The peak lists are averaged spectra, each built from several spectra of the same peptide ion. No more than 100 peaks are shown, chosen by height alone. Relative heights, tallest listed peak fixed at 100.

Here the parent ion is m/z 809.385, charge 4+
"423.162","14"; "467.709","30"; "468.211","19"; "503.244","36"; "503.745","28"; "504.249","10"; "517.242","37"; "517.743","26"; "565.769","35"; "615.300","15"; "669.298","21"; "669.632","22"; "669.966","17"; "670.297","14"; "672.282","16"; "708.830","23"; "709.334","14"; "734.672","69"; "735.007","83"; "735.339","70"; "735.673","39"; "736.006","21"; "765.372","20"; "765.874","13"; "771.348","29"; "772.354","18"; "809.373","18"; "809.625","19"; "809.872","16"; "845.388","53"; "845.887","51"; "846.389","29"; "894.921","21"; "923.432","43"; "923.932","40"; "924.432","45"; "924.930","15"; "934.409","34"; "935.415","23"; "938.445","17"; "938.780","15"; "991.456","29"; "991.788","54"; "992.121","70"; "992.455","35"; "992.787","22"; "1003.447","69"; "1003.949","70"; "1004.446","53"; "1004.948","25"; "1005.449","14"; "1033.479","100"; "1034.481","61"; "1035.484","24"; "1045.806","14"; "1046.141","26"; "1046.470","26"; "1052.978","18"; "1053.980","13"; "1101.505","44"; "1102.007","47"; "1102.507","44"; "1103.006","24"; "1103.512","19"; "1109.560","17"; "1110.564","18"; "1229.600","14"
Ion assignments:
1109.560 → y9
708.830 → y11++
765.372 → y12++
845.388 → y13++
894.921 → y14++
923.432 → y15++
1003.447 → y16++
1052.978 → y17++
1101.505 → y18++
734.672 → y18+++
991.456 → y24+++
1045.806 → y25+++
423.162 → b3
669.298 → b5
934.409 → b7
467.709 → b7++
1033.479 → b8
517.242 → b8++
565.769 → b9++
1229.600 → b10
615.300 → b10++
809.373 → precursor++++
468.211 → b7++ iso1
517.743 → b8++ iso1
670.297 → b5 iso1
709.334 → y11++ iso1
735.007 → y18+++ iso1
735.339 → y18+++ iso2
735.673 → y18+++ iso3
765.874 → y12++ iso1
809.625 → precursor++++ iso1
809.872 → precursor++++ iso2
845.887 → y13++ iso1
846.389 → y13++ iso2
923.932 → y15++ iso1
924.432 → y15++ iso2
924.930 → y15++ iso3
935.415 → b7 iso1
991.788 → y24+++ iso1
992.121 → y24+++ iso2
992.455 → y24+++ iso3
1003.949 → y16++ iso1
1004.446 → y16++ iso2
1004.948 → y16++ iso3
1034.481 → b8 iso1
1035.484 → b8 iso2
1046.141 → y25+++ iso1
1046.470 → y25+++ iso2
1102.007 → y18++ iso1
1102.507 → y18++ iso2
1103.006 → y18++ iso3
1110.564 → y9 iso1
Suggested sequence: VYC(+57.02)FVHQVPVC(+57.02)GVC(+57.02)IC(+57.02)FPEHQLC(+57.02)VVK (prob. 0.99)
Explained intensity: 86%
Cleavages seen: 14 of 25
Order not fixed by the main ion series: F4-V5, H6-Q7, C16-F17, P18-K26

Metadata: Organism(s): Zea mays. The technique used to fragment the peptides was CID.